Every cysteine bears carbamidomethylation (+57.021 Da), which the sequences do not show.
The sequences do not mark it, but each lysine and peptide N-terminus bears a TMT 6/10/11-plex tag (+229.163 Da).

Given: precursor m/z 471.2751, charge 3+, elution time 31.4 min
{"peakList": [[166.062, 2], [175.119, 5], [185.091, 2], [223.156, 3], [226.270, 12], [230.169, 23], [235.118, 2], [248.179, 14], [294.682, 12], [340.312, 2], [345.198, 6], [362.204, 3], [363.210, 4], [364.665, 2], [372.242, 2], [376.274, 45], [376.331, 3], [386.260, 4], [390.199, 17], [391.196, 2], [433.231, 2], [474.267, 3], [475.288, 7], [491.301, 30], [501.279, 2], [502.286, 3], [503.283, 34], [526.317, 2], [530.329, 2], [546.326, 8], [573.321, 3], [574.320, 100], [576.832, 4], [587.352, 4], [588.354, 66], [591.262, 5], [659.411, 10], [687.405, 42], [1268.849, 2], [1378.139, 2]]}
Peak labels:
m/z 376.274: y1+
m/z 491.301: y2+
m/z 588.354: y3+
m/z 294.682: y3++
m/z 363.210: y4++
m/z 390.199: b1+
m/z 503.283: b2+
m/z 574.320: b3+
m/z 687.405: b4+
m/z 362.204: a1+
m/z 475.288: a2+
m/z 546.326: a3+
m/z 659.411: a4+
m/z 235.118: int. HP
m/z 230.169: intact tag
Peptide call: CLAIHPDK
Certainty: near certain
Explained intensity: 81%
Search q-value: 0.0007
Precursor neutral mass: 1410.803 Da

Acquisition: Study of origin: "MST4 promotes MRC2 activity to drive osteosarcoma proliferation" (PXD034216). The sample was obtained from Homo sapiens. Enzymatic digestion was performed using trypsin. The mass spectrometer used was Orbitrap Fusion, with HCD as the fragmentation method.